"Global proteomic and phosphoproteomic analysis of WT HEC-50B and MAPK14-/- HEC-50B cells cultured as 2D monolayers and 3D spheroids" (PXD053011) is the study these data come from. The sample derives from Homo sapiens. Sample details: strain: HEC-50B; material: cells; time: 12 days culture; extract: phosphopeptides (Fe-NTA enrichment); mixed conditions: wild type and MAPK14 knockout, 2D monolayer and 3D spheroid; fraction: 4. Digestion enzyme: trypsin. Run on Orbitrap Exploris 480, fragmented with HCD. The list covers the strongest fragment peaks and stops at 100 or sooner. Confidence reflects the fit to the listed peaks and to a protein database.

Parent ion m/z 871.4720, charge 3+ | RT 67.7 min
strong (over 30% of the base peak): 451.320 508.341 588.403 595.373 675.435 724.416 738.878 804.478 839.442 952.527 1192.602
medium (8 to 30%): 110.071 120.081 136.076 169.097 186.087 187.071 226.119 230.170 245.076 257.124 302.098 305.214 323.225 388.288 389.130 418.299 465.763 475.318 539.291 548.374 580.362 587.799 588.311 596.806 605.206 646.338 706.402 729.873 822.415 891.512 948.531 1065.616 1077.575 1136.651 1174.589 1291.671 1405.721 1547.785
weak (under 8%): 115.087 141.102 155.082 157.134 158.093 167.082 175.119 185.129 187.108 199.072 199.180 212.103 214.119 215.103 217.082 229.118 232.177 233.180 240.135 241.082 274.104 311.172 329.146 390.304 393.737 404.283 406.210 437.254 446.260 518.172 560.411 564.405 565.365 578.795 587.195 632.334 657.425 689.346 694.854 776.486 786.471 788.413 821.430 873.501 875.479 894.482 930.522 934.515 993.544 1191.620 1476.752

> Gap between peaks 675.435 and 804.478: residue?
Taking the difference yields 129.043, in agreement with glutamate (E), residue mass 129.043.

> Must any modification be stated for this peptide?
Yes. To be listed: a TMTpro tag on the N-terminus and a TMTpro tag on K20.

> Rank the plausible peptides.
(+304.21)-LGLSESGEDVNAAILDESGK(+304.21)
Chance of being right: 99%

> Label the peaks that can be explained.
{"y(1)": 451.320, "y(2)": 508.341, "y(3)": 595.373, "y(4)": 724.416, "y(5)": 839.442, "y(6)": 952.527, "y(7)": 1065.616, "y(8)": 1136.651, "b(1)": 418.299, "b(2)": 475.318, "b(3)": 588.403, "b(4)": 675.435, "b(5)": 804.478, "b(6)": 891.512, "b(7)": 948.531, "b(8)": 1077.575, "b(9)": 1192.602, "b(10)": 1291.671, "b(11)": 1405.721, "b(12)": 1476.752, "b(13)": 1547.785, "y(4)-H2O": 706.402, "y(5)-H2O": 821.430, "y(5)-NH3": 822.415, "y(6)-H2O": 934.515, "b(4)-H2O": 657.425, "b(5)-H2O": 786.471, "b(6)-H2O": 873.501, "b(7)-H2O": 930.522, "b(9)-H2O": 1174.589, "a(1)": 390.304, "a(3)": 560.411, "a(5)": 776.486, "int(AI-CO)": 157.134, "int(NA-CO)": 158.093, "int(AI)": 185.129, "int(NA)": 186.087, "int(GE)": 187.071, "int(DV-CO)": 187.108, "int(SE-H2O)": 199.072, "int(VN)": 214.119, "int(DV)": 215.103, "int(SE)": 217.082, "int(LD)": 229.118, "int(ED)": 245.076, "int(NAA)": 257.124, "int(ESG)": 274.104, "int(GED)": 302.098, "int(DVN)": 329.146, "int(SGED)": 389.130, "whole tag": 305.214}

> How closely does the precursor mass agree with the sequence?
The computed m/z is 871.4685; the error is therefore +4.0 ppm.